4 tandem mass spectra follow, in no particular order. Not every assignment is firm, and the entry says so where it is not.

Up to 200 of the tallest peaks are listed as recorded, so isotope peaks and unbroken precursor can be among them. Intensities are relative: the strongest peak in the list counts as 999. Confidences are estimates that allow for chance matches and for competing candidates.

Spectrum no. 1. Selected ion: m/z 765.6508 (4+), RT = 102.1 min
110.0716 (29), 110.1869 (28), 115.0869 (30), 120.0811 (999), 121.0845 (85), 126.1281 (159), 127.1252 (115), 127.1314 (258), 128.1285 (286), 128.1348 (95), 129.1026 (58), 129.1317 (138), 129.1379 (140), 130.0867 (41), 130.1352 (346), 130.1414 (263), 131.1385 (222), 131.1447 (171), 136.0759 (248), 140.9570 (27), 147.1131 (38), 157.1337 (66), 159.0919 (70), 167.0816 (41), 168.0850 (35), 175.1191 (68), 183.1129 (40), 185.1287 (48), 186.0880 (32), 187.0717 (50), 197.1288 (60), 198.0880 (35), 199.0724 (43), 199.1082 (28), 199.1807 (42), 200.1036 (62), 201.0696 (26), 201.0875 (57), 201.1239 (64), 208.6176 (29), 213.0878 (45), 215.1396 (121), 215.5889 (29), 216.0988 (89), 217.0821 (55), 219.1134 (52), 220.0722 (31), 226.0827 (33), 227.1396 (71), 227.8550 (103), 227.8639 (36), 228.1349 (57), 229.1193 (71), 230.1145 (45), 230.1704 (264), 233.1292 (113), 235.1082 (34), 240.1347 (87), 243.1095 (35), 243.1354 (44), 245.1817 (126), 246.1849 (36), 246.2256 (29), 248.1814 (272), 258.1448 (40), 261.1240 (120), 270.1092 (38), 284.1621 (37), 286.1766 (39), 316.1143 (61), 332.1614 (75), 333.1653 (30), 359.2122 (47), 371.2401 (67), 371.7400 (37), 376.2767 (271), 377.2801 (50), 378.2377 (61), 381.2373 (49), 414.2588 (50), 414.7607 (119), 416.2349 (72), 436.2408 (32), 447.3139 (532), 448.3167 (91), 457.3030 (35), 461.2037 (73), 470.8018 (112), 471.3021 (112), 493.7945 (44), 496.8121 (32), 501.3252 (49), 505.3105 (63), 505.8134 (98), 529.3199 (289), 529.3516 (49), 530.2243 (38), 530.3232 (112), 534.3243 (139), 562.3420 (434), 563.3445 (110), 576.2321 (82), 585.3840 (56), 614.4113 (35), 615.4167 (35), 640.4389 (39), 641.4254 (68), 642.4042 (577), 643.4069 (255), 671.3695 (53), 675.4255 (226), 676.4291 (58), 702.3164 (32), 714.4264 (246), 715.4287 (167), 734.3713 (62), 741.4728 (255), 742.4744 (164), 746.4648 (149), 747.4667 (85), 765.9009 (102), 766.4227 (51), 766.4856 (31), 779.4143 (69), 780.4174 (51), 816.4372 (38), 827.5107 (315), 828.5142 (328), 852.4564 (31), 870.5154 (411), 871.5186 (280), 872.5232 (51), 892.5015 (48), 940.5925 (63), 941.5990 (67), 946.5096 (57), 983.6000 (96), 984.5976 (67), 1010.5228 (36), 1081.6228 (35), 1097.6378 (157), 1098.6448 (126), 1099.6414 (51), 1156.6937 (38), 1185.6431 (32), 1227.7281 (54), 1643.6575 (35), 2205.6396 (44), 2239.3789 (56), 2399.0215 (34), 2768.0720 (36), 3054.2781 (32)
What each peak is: 376.2767 is y1, 447.3139 is y2, 562.3420 is y3, 675.4255 is y4, 746.4648 is y5, 416.2349 is b2, 529.3199 is b3, 642.4042 is b4, 741.4728 is b5, 870.5154 is b6, 983.6000 is b7, 1097.6378 is b8, 501.3252 is a3, 614.4113 is a4, 157.1337 is internal AL-28, 185.1287 is internal AL, 187.0717 is internal DA, 201.0875 is internal AE, 201.1239 is internal VE-28, 215.1396 is internal EI-28, 219.1134 is internal FA, 228.1349 is internal IN, 229.1193 is internal VE, 233.1292 is internal PY-28, 235.1082 is internal YA, 243.1354 is internal EI, 261.1240 is internal PY, 316.1143 is internal AED, 332.1614 is internal PYA, 461.2037 is internal PYAE, 576.2321 is internal PYAED, 120.0811 is immonium F, 136.0759 is immonium Y, 230.1704 is whole tag, 126.1281 is tag reporter, 127.1252 is tag reporter, 127.1314 is tag reporter, 128.1285 is tag reporter, 128.1348 is tag reporter, 129.1317 is tag reporter, 129.1379 is tag reporter, 130.1352 is tag reporter, 130.1414 is tag reporter, 131.1385 is tag reporter, 131.1447 is tag reporter, 121.0845 is immonium F iso1, 333.1653 is internal PYA iso1, 377.2801 is y1 iso1, 448.3167 is y2 iso1, 530.3232 is b3 iso1, 563.3445 is y3 iso1, 615.4167 is a4 iso1, 643.4069 is b4 iso1, 676.4291 is y4 iso1, 742.4744 is b5 iso1, 747.4667 is y5 iso1, 871.5186 is b6 iso1, 872.5232 is b6 iso2, 984.5976 is b7 iso1, 1098.6448 is b8 iso1, 1099.6414 is b8 iso2
Peptide call: [+229.1629]-DALLVEINPYAEDAMSGFFALDAK[+229.1629] selected as M+1
Estimated probability: 0.95
Molecular formula: C134[13C]8H218N28[15N]2O42S
Intensity explained: 64%
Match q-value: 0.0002
Organism: Drosophila melanogaster
Observed mass: 3058.574 Da (M+1 peak)

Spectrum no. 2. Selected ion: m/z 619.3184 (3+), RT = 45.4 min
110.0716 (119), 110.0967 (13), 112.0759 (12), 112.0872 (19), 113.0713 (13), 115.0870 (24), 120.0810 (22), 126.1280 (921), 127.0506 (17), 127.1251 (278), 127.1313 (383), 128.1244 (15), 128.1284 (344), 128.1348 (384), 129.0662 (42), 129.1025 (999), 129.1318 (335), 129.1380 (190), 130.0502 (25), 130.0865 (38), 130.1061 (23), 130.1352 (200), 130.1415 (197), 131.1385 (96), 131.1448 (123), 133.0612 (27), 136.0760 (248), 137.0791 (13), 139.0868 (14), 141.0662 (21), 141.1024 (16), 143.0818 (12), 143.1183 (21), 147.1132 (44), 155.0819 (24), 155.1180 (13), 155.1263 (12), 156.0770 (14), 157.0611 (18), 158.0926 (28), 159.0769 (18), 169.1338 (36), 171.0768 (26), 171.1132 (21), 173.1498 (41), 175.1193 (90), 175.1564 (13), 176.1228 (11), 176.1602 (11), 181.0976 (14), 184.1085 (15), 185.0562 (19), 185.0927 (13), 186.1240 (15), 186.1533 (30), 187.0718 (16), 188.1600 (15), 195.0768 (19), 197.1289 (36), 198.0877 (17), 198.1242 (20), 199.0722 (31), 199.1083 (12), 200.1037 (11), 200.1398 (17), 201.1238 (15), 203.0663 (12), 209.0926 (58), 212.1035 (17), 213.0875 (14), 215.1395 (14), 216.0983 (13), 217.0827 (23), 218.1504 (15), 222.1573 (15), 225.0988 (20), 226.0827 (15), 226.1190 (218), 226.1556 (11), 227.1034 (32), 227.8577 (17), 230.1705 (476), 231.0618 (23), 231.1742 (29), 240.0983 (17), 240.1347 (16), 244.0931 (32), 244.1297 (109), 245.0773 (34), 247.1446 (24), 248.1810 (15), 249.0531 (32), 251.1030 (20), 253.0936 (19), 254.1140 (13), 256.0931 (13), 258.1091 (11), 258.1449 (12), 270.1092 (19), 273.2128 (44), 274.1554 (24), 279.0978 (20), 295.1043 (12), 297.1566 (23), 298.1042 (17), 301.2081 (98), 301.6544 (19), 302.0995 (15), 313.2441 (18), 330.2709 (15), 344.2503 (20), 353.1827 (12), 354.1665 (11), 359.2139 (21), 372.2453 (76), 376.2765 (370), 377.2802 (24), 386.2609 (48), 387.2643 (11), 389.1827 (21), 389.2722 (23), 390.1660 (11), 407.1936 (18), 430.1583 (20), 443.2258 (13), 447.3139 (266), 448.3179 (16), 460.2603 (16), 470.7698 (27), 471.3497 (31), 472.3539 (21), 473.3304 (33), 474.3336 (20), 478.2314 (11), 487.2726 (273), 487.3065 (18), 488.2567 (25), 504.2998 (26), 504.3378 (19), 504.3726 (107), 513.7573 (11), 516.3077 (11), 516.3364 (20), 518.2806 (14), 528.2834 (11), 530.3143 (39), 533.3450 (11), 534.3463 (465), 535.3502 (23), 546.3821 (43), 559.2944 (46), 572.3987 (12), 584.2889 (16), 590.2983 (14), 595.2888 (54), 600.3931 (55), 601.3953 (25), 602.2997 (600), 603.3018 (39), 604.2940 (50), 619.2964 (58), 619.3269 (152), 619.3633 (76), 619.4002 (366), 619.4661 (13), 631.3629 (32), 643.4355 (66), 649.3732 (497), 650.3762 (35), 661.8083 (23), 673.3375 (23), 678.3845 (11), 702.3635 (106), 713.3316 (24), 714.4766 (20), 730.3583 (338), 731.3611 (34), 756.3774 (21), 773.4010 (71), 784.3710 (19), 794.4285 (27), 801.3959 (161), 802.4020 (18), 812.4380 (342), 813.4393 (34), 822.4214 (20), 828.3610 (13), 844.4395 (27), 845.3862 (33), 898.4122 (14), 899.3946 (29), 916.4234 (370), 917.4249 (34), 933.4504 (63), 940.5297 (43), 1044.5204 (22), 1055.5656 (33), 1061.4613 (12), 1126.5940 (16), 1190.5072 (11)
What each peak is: 376.2765 is y1, 447.3139 is y2, 534.3463 is y3, 649.3732 is y4, 812.4380 is y5, 678.3845 is y8(2+), 143.0818 is b2, 258.1091 is b3, 1044.5204 is b8, 604.2940 is b9(2+), 661.8083 is b10(2+), 516.3364 is y3-18, 631.3629 is y4-18, 794.4285 is y5-18, 240.0983 is b3-18, 513.7573 is b8-18(2+), 595.2888 is b9-18(2+), 115.0870 is a2, 302.0995 is internal ADD, 430.1583 is internal ADDQ, 136.0760 is immonium Y, 230.1705 is whole tag, 126.1280 is tag reporter, 127.1251 is tag reporter, 127.1313 is tag reporter, 128.1244 is tag reporter, 128.1284 is tag reporter, 128.1348 is tag reporter, 129.1318 is tag reporter, 129.1380 is tag reporter, 130.1352 is tag reporter, 130.1415 is tag reporter, 131.1385 is tag reporter, 131.1448 is tag reporter, 137.0791 is immonium Y iso1, 231.1742 is whole tag iso1, 377.2802 is y1 iso1, 448.3179 is y2 iso1, 535.3502 is y3 iso1, 650.3762 is y4 iso1, 813.4393 is y5 iso1
Peptide call: AADDQADK[+229.1629]YDSAK[+229.1629]
Estimated probability: 0.70
Observed mass: 1854.933 Da

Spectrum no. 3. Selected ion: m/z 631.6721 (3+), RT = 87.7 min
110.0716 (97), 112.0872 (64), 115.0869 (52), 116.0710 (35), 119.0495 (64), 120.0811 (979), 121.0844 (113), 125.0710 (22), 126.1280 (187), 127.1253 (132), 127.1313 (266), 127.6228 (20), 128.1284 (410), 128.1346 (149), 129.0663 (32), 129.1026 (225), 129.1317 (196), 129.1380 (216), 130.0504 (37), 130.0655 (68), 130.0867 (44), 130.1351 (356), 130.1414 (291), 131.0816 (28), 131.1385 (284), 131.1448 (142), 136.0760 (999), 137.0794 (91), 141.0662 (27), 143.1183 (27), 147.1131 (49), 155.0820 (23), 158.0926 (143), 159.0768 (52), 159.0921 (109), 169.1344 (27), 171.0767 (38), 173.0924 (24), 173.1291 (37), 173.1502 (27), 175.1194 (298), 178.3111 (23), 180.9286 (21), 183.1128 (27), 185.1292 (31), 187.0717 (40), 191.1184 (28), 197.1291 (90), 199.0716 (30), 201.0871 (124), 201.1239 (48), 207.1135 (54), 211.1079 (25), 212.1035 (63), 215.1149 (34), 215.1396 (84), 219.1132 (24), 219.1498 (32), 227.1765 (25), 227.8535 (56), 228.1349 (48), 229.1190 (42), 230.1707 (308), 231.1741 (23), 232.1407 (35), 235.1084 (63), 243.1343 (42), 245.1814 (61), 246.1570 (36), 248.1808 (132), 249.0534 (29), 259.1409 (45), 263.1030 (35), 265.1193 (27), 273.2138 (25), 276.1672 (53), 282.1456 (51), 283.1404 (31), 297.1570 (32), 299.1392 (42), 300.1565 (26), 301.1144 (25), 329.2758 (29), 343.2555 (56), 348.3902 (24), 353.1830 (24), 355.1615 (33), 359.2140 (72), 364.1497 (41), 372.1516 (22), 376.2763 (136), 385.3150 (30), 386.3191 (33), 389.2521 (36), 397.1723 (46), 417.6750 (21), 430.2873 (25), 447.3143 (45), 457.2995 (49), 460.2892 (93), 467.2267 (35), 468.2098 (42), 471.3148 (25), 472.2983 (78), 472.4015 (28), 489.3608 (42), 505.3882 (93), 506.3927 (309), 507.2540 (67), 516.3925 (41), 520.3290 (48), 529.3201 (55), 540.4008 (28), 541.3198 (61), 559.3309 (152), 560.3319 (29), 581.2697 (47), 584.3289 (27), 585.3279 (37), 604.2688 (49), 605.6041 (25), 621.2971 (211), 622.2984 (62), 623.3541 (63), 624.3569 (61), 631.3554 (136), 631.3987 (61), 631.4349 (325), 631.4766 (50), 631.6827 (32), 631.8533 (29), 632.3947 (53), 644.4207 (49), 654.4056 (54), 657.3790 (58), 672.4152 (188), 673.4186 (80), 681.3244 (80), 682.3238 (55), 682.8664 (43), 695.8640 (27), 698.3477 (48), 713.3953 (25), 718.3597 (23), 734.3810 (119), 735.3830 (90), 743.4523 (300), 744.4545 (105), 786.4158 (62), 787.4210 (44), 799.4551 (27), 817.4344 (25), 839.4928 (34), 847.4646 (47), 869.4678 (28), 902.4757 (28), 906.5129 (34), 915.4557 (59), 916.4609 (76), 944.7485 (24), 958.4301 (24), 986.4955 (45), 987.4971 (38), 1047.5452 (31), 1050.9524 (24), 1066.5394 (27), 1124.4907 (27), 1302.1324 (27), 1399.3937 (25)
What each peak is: 175.1194 is y1, 276.1672 is y2, 389.2521 is y3, 460.2892 is y4, 623.3541 is y5, 786.4158 is y6, 915.4557 is y7, 986.4955 is y8, 359.2140 is b1, 472.2983 is b2, 559.3309 is b3, 672.4152 is b4, 743.4523 is b5, 906.5129 is b6, 158.0926 is y1-17, 259.1409 is y2-17, 541.3198 is b3-18, 654.4056 is b4-18, 644.4207 is a4, 364.1497 is internal YAE, 112.0872 is immonium R-17, 136.0760 is immonium Y, 230.1707 is whole tag, 126.1280 is tag reporter, 127.1253 is tag reporter, 127.1313 is tag reporter, 128.1284 is tag reporter, 128.1346 is tag reporter, 129.1317 is tag reporter, 129.1380 is tag reporter, 130.1351 is tag reporter, 130.1414 is tag reporter, 131.1385 is tag reporter, 131.1448 is tag reporter, 137.0794 is immonium Y iso1, 231.1741 is whole tag iso1, 560.3319 is b3 iso1, 624.3569 is y5 iso1, 673.4186 is b4 iso1, 744.4545 is b5 iso1, 787.4210 is y6 iso1, 916.4609 is y7 iso1, 987.4971 is y8 iso1
Peptide call: [+229.1629]-ELSLAYAEYYALTR selected as M+1
Estimated probability: 0.99
Molecular formula: C85[13C]4H135N18[15N]O26
Intensity explained: 47%
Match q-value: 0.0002
Observed mass: 1891.994 Da (M+1 peak)

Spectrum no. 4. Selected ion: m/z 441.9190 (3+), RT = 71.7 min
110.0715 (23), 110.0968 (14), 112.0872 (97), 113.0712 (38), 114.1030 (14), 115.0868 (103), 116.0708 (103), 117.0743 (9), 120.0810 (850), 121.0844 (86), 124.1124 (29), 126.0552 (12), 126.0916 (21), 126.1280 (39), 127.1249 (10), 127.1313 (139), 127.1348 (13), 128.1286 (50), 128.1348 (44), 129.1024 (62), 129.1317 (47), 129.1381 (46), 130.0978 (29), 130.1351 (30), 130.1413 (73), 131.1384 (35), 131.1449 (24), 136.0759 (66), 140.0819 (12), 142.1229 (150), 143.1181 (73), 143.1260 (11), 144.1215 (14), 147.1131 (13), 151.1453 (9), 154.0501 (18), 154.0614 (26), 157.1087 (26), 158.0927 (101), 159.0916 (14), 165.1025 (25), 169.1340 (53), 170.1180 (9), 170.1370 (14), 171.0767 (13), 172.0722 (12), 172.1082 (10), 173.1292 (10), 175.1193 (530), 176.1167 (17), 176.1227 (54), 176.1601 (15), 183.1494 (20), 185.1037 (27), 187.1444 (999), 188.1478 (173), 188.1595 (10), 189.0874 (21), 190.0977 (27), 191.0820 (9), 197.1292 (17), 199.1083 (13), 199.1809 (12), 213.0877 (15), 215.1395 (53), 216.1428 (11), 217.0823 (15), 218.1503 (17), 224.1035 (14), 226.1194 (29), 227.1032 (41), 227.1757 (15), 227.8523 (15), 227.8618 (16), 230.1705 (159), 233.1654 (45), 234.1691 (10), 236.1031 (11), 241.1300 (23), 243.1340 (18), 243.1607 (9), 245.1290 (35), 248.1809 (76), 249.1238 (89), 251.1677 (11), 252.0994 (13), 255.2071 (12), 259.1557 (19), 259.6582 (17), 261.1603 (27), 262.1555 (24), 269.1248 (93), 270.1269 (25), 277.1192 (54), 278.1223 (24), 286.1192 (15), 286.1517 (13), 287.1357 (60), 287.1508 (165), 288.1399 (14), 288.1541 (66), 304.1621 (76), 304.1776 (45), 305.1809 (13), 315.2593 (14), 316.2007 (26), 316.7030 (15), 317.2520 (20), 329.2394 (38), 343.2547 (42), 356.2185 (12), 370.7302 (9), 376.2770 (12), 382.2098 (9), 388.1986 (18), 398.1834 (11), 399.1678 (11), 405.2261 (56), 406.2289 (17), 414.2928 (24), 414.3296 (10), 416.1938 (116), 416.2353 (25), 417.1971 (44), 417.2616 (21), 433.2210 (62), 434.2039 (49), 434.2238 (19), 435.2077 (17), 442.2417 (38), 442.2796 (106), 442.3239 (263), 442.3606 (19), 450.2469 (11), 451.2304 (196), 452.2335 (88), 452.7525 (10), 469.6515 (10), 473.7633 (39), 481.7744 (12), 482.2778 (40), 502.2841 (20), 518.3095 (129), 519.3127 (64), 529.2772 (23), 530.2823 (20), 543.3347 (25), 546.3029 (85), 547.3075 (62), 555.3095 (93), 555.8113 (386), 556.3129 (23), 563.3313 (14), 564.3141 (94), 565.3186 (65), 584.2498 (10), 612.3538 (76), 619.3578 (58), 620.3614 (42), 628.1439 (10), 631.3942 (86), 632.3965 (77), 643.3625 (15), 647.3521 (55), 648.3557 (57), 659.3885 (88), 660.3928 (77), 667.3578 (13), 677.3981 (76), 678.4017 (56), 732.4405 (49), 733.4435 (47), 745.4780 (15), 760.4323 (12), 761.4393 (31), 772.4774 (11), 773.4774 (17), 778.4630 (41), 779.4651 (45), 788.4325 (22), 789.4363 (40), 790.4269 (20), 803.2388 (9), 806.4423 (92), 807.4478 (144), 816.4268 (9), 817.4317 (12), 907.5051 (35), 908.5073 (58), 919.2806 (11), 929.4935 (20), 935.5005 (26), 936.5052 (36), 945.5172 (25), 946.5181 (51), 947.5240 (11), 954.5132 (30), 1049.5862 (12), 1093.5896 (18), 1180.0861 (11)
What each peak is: 175.1193 is y1, 304.1621 is y2, 451.2304 is y3, 226.1194 is y3(2+), 564.3141 is y4, 677.3981 is y5, 806.4423 is y6, 481.7744 is y7(2+), 555.3095 is y8(2+), 215.1395 is b2, 518.3095 is b4, 647.3521 is b5, 760.4323 is b6, 157.1087 is y1-18, 158.0927 is y1-17, 286.1517 is y2-18, 287.1357 is y2-17, 433.2210 is y3-18, 434.2039 is y3-17, 546.3029 is y4-18, 659.3885 is y5-18, 788.4325 is y6-18, 945.5172 is y7-17, 197.1292 is b2-18, 502.2841 is b8-17(2+), 187.1444 is a2, 619.3578 is a5, 732.4405 is a6, 199.1809 is internal LI-28, 227.1757 is internal LI, 233.1654 is internal IF-28, 243.1340 is internal EL, 249.1238 is internal FE-28, 261.1603 is internal IF, 277.1192 is internal FE, 304.1776 is internal FR, 356.2185 is internal ELI, 417.2616 is internal IFR, 112.0872 is immonium R-17, 120.0810 is immonium F, 126.1280 is tag reporter, 127.1249 is tag reporter, 127.1313 is tag reporter, 127.1348 is tag reporter, 128.1286 is tag reporter, 128.1348 is tag reporter, 129.1317 is tag reporter, 129.1381 is tag reporter, 130.1351 is tag reporter, 130.1413 is tag reporter, 131.1384 is tag reporter, 131.1449 is tag reporter, 121.0844 is immonium F iso1, 176.1227 is y1 iso1, 188.1478 is a2 iso1, 216.1428 is b2 iso1, 234.1691 is internal IF-28 iso1, 278.1223 is internal FE iso1, 288.1399 is y2-17 iso1, 305.1809 is internal FR iso1, 434.2238 is y3-18 iso1, 435.2077 is y3-17 iso1, 452.2335 is y3 iso1, 519.3127 is b4 iso1, 547.3075 is y4-18 iso1, 565.3186 is y4 iso1, 620.3614 is a5 iso1, 660.3928 is y5-18 iso1, 678.4017 is y5 iso1
Peptide call: TIFRELIFER
Estimated probability: 0.99
Molecular formula: C62H98N16O16
Intensity explained: 55%
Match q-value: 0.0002
Organism: Drosophila melanogaster
Observed mass: 1322.735 Da

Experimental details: Derived from Drosophila melanogaster. The sample: extract: iPOND streptavidin pull-down of EdU-labelled nascent chromatin; multiplexed conditions: EdU pulse and thymidine chase replicates. The peptides come from proteins digested with trypsin. Fragmentation method: HCD.